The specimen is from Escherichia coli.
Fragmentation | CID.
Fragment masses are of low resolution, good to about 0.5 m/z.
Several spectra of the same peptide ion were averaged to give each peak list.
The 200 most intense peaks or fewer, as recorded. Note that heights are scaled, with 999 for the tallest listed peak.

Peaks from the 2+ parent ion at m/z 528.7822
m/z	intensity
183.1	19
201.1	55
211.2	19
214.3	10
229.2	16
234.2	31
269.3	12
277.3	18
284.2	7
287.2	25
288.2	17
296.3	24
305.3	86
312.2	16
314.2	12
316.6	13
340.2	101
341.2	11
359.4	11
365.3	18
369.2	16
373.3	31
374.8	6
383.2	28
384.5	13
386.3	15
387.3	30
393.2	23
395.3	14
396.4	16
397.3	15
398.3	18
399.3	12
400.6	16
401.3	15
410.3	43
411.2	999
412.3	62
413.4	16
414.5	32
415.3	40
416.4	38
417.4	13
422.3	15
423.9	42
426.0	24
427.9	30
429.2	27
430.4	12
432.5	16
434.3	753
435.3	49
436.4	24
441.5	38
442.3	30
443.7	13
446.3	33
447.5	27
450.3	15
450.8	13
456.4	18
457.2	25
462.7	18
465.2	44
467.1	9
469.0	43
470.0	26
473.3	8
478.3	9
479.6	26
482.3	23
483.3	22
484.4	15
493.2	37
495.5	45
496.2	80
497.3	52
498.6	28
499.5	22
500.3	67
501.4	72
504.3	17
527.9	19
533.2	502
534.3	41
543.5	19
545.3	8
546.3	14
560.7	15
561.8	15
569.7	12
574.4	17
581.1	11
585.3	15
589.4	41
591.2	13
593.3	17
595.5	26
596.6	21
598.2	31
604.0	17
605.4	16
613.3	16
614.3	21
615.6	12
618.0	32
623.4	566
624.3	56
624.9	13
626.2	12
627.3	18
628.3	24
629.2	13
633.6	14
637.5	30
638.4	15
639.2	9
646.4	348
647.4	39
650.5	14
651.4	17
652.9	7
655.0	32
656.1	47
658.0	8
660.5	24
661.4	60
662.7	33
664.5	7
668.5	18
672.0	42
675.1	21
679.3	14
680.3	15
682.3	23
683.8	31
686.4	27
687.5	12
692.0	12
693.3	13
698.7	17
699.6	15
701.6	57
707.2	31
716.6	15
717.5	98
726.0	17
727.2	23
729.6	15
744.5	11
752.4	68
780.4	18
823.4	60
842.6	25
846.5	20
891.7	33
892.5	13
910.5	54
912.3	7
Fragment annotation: y2 at 234.2, y3 at 305.3, y4 at 434.3, y5 at 533.2, y6 at 646.4, y7 at 717.5, y8 at 846.5, b3 at 340.2, b4 at 411.2, b6 at 623.4, b7 at 752.4, b8 at 823.4, b9 at 910.5, y3-H2O at 287.2, b4-H2O at 393.2, a4 at 383.2, b4 isotope at 412.3, y4 isotope at 435.3, y5 isotope at 534.3, b6 isotope at 624.3, y6 isotope at 647.4
Proposed peptide: Q[Gln->pyro-Glu]VEALVEASK, probability 99%
Formula: C46H77N11O17 | Explained intensity: 57% | Protein's organism: Escherichia coli | Stretches of unproven order: Q1-V2